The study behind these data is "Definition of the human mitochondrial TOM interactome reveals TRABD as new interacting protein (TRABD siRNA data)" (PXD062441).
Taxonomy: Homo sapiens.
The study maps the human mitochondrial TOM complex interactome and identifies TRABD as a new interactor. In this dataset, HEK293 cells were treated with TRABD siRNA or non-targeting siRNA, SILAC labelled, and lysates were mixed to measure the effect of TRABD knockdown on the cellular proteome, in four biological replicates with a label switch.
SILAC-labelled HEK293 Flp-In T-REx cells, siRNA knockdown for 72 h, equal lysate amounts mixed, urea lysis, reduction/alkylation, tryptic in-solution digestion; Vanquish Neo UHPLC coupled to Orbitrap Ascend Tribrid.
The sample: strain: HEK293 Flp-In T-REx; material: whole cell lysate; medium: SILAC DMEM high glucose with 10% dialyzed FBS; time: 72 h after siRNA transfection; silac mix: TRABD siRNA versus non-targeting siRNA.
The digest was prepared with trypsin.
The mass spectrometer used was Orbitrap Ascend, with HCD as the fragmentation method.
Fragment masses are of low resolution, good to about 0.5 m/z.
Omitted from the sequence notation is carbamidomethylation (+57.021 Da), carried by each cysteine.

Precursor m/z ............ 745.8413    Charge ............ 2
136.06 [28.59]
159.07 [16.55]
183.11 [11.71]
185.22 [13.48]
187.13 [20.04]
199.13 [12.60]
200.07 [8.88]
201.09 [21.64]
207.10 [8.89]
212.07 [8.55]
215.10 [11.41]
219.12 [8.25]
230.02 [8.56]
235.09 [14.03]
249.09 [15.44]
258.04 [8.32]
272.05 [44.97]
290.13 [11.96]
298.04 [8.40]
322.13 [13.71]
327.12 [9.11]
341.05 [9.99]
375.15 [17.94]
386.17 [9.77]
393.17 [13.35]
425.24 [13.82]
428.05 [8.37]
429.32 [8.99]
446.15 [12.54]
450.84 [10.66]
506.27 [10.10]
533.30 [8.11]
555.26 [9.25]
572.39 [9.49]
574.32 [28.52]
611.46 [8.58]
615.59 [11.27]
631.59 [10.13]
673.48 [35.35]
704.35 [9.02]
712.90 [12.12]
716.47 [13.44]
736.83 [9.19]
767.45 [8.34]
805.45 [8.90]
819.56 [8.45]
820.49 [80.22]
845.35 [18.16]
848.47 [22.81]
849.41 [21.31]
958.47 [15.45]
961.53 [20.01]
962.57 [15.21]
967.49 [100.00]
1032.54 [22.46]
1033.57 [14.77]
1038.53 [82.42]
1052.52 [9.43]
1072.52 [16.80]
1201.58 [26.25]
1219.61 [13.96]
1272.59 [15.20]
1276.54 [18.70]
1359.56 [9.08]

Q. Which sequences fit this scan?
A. MSAYAFFVQTCR[+10.0083], 99%

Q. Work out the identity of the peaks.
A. 185.22: y1, 446.15: y3, 574.32: y4, 673.48: y5, 820.49: y6, 967.49: y7, 1038.53: y8, 1201.58: y9, 1272.59: y10, 1359.56: y11, 219.12: b2, 290.13: b3, 327.12: y2-18, 201.09: b2-18, 272.05: b3-18, 506.27: b5-18, 425.24: a4, 736.83: precursor-18^2, 136.06: imm(Y)

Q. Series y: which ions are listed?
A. y1, y3, y4, y5, y6, y7, y8, y9, y10 and y11.

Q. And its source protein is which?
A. High mobility group protein B3 (HMGB3, O15347), residues 13 to 24.

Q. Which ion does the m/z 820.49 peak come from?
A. The peak at m/z 820.49 is assigned to y6, which represents the last 6 residues (FVQTCR), charge 1+.